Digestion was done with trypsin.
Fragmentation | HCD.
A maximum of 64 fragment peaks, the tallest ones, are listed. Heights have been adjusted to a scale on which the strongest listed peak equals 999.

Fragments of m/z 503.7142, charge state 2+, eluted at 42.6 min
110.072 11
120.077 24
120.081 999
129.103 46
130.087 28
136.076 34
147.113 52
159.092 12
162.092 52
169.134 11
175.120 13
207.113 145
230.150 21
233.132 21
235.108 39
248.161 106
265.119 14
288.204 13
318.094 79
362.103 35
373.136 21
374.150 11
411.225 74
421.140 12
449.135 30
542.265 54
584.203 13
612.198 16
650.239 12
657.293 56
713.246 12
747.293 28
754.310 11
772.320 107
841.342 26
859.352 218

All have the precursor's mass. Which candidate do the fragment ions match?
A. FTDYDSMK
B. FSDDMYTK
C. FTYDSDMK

Option: B; peptide: FSDDMYTK. A count of matched b and y ions gives 2 for A, 8 for B and 2 for C.

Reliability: secure
Matched peaks: y1 147.113 | y2 248.161 | y3 411.225 | y4 542.265 | y5 657.293 | y6 772.320 | y7 859.352 | b2 235.108 | y1-H2O 129.103 | y1-NH3 130.087 | y2-H2O 230.150 | y6-H2O 754.310 | y7-H2O 841.342 | a2 207.113 | internal-YT 265.119 | internal-SDD 318.094 | internal-DDM 362.103 | internal-SDDM 449.135 | imm. F 120.081 | imm. Y 136.076